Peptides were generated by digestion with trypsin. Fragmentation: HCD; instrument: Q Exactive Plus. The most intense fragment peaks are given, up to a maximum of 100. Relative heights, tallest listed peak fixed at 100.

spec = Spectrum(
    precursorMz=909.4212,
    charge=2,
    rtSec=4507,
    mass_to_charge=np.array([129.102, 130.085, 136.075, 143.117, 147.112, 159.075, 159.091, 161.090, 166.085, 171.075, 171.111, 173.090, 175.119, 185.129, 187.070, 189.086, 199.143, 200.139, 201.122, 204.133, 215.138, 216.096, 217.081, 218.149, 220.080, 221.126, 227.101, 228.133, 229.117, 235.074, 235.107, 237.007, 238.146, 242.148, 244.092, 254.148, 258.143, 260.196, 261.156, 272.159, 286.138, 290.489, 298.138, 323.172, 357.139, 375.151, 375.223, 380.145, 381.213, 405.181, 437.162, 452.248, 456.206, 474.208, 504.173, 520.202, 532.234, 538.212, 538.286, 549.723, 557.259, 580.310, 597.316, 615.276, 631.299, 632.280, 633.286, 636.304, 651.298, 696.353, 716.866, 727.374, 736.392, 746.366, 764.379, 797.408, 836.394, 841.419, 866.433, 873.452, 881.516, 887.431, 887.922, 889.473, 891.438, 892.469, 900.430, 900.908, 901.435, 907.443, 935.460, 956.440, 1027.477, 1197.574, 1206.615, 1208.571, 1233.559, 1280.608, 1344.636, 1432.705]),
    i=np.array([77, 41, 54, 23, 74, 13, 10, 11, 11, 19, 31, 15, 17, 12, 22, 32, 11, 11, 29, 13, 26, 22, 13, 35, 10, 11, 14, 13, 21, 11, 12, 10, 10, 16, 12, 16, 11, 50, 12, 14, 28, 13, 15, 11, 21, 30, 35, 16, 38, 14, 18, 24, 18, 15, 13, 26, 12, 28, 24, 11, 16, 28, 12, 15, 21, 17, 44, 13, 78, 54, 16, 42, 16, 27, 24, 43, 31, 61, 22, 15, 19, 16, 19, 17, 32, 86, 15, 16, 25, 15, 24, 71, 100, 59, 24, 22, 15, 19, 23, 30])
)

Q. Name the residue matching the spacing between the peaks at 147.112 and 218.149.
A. The spacing comes out at 71.037. That corresponds to alanine (A), residue mass 71.037.

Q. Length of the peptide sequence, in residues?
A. The peptide is 18 residues long.

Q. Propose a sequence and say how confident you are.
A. STGEVM[+15.9949]GLADNFGAAYAK
Probability: 0.99

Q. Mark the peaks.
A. 129.102 = y1-H2O, 130.085 = y1-NH3, 136.075 = Imm-Y, 147.112 = y1, 161.090 = a2, 171.075 = b2-H2O, 189.086 = b2, 200.139 = y2-H2O, 201.122 = y2-NH3, 218.149 = y2, 242.148 = GLA internal, 286.138 = GEV internal, 357.139 = b4-H2O, 375.151 = b4, 381.213 = y3, 452.248 = y4, 456.206 = b5-H2O, 580.310 = y6, 727.374 = y7, 841.419 = y8, 900.908 = prec-NH3++, 956.440 = y9, 1027.477 = y10, 1197.574 = y12, 1344.636 = y13

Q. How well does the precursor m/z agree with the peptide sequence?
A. Compared with the calculated m/z (909.4224), the error amounts to -1.3 ppm.

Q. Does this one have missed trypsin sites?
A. Missed sites: 0.

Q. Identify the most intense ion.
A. The peak at m/z 1027.477 comes from y10, that is, the last 10 residues (ADNFGAAYAK), charge 1+.